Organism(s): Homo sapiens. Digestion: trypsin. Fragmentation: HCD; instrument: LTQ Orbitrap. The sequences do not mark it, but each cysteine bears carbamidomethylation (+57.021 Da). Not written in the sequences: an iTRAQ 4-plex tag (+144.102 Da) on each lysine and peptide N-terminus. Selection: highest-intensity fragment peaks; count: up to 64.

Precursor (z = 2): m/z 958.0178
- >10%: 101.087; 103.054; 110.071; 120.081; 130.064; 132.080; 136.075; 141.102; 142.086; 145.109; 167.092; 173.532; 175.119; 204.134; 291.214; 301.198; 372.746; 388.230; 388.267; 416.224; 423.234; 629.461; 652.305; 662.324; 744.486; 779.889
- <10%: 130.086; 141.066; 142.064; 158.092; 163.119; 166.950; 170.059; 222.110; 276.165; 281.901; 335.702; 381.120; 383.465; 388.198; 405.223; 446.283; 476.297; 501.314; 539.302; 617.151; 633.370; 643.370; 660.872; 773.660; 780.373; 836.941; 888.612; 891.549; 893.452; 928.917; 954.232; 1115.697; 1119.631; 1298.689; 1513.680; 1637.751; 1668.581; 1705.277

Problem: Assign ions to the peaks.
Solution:
175.119	y1 +R
276.165	y2 +T
423.234	y3 +F
652.305	y6 +GGD
780.373	y7 +Q
893.452	y8 +I
779.889	y12(2+)
629.461	b3 +VIK
744.486	b4 +D
891.549	b5 +F
660.872	b9(2+)
158.092	y1-NH3
405.223	y3-H2O
501.314	internal IKD
120.081	immonium F
145.109	whole tag

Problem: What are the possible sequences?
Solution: VIKDFMIQGGDFTR, 99%

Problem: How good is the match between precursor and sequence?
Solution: The calculated value is m/z 958.0211, and the resulting error is -3.5 ppm.

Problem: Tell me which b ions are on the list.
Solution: b3, b4, b5 and b9.